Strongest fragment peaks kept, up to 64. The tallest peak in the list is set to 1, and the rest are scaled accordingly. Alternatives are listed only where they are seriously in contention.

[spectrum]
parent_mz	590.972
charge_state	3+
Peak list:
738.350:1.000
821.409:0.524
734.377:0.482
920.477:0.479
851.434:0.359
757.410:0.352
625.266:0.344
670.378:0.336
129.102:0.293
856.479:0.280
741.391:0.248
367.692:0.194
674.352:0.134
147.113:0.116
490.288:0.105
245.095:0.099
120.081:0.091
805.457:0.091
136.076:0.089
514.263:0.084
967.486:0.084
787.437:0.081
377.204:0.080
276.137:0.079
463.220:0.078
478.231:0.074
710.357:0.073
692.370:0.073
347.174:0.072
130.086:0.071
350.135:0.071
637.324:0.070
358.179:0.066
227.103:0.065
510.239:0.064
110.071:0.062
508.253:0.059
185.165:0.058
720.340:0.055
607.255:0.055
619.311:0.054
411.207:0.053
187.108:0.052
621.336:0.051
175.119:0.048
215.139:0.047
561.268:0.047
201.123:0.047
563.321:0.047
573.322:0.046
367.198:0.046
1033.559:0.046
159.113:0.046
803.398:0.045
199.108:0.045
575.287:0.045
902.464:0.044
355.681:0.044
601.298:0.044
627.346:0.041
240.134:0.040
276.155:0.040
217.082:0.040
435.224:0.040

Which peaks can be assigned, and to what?
y1-H2O: 129.102
y1-NH3: 130.086
immonium Y: 136.076
y1: 147.113
int. VS-CO: 159.113
int. VS: 187.108
int. LT: 215.139
int. PM[Oxidation]: 245.095
b2: 276.137
y2: 276.155
b3: 347.174
int. AYD: 350.135
int. PM[Oxidation]L: 358.179
y6(2+): 367.692
y3: 377.204
y7(2+): 411.207
int. AYDI: 463.220
int. KAYD: 478.231
y4: 490.288
b4: 510.239
b5-CH4SO: 561.268
y5-CH4SO: 573.322
b5-H2O: 607.255
y5-H2O: 619.311
b5: 625.266
y5: 637.324
y6-CH4SO: 670.378
b6-CH4SO: 674.352
a6: 710.357
b6-H2O: 720.340
y6: 734.377
b6: 738.350
y7-CH4SO: 757.410
b7-CH4SO: 787.437
y7-H2O: 803.398
y7: 821.409
b7: 851.434
y8-CH4SO: 856.479
y8-H2O: 902.464
y8: 920.477
y9: 1033.559

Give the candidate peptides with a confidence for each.
M[Oxidation]KAYDIIVSPM[Oxidation]LTEK, 0.99

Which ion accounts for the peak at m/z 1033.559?
The ion y9 gives the peak at m/z 1033.559; it corresponds to the last 9 residues (IVSPMLTEK), charge 1+.